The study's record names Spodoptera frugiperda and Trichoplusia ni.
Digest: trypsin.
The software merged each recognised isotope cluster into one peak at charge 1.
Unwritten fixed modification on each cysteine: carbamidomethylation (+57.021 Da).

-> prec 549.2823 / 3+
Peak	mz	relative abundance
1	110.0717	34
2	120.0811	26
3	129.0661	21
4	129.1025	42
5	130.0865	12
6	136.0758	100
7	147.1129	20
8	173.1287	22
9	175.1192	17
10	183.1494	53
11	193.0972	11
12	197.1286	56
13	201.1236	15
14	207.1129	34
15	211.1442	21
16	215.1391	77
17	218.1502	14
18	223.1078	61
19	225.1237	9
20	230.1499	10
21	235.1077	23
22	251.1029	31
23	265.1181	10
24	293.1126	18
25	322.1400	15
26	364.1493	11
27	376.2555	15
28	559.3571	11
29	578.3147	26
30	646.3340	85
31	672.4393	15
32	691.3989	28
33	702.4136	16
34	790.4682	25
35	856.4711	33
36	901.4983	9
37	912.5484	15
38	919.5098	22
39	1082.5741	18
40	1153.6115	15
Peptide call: EISYAYEVLSDTKK (0.99)
Chemical formula: C74H116N16O26
Precursor mass error: +0.2 ppm
Matched intensity: 41%
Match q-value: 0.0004
Marked peaks:
| m/z | ion |
|---|---|
| 136.0758 | immonium Y |
| 215.1391 | a2 |
| 129.1025 | y1-18 |
| 691.3989 | y6 |
| 578.3147 | y5 |
| 790.4682 | y7 |
| 919.5098 | y8 |
| 147.1129 | y1 |
| 1082.5741 | y9 |
| 1153.6115 | y10 |
| 322.1400 | int(SYA) |
| 376.2555 | y3 |
| 130.0865 | y1-17 |
| 364.1493 | int(AYE) |
| 901.4983 | y8-18 |
| 225.1237 | b2-18 |